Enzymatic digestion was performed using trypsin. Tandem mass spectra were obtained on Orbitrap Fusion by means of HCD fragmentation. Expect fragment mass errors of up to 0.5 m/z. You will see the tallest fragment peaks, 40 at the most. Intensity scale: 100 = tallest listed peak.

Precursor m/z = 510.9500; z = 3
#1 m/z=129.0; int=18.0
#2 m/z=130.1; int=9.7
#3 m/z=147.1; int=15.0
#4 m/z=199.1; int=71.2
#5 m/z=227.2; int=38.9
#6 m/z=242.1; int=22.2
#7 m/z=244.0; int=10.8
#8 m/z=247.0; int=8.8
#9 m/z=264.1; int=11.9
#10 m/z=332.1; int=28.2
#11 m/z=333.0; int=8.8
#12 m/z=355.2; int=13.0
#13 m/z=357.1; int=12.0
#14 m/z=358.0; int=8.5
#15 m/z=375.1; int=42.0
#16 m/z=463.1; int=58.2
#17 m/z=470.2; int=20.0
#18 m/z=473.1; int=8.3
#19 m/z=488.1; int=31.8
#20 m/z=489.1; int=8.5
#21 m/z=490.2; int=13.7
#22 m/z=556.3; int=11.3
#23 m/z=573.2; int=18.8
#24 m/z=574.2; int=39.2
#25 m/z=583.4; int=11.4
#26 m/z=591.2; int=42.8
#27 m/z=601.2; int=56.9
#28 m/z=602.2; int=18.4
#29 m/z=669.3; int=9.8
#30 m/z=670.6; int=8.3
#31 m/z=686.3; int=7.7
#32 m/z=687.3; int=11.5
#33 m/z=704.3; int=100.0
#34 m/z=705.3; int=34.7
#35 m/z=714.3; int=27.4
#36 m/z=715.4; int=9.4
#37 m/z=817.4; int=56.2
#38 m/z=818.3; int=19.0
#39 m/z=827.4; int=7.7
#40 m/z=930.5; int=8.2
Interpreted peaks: {"y1+": 147.1, "y3+": 332.1, "y4+": 463.1, "y5+": 591.2, "y6+": 704.3, "y7+": 817.4, "y8+": 930.5, "b2+": 227.2, "b4+": 473.1, "b5+": 601.2, "b6+": 714.3, "b7+": 827.4, "y1-H2O+": 129.0, "y5-NH3+": 574.2, "y6-NH3+": 687.3, "a2+": 199.1, "y5-H2O+ or a5+": 573.2, "b5+ 13C": 602.2, "y6+ 13C": 705.3, "b6+ 13C": 715.4, "y7+ 13C": 818.3}
Candidate peptides:
1) LIMDQIILQMGQK (confidence 0.99)
PTMs: none
Formula: C67H119N17O19S2
Calculated monoisotopic mass: 1529.8310 Da
Precursor error: -1.8 ppm
Matched intensity: 72%
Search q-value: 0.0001
Neutral mass: 1529.828 Da
Residues the ladder does not order: M3-D4, G11-Q12